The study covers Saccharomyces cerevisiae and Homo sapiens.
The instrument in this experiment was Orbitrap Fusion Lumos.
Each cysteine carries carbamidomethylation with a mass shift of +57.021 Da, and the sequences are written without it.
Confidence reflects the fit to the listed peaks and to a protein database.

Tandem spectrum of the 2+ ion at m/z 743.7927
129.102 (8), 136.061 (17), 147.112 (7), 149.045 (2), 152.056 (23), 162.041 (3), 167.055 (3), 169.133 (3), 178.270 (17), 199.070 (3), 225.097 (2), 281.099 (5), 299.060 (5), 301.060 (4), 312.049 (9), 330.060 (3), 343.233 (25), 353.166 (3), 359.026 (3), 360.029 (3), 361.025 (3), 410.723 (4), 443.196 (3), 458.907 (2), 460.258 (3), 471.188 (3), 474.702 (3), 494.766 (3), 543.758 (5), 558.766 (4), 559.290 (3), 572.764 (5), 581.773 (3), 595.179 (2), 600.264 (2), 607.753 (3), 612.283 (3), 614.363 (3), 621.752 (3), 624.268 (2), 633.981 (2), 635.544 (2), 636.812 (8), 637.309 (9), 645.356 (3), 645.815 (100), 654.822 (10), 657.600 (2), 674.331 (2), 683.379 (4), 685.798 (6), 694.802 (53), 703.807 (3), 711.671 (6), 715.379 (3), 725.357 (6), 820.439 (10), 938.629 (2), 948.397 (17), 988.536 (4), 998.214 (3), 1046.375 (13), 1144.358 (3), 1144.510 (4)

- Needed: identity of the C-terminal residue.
  K (lysine).

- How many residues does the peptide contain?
  11 residues.

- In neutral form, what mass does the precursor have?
  From (m/z − 1.00728) × 2 we get 1485.571 Da.

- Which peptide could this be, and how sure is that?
  [Acetyl]-MES[Phospho]VHS[Phospho]RDPVK [very high]

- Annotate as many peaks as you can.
  y1-18	129.102
y1	147.112
y3	343.233
y7-98^2	410.723
y8-98^2	460.258
b4-98	471.188
y9-98^2	543.758
y5	614.363
b10-98^2	621.752
y6-98	683.379
precursor-98^2	694.802
y7-98	820.439
b8-98	1046.375
b8	1144.358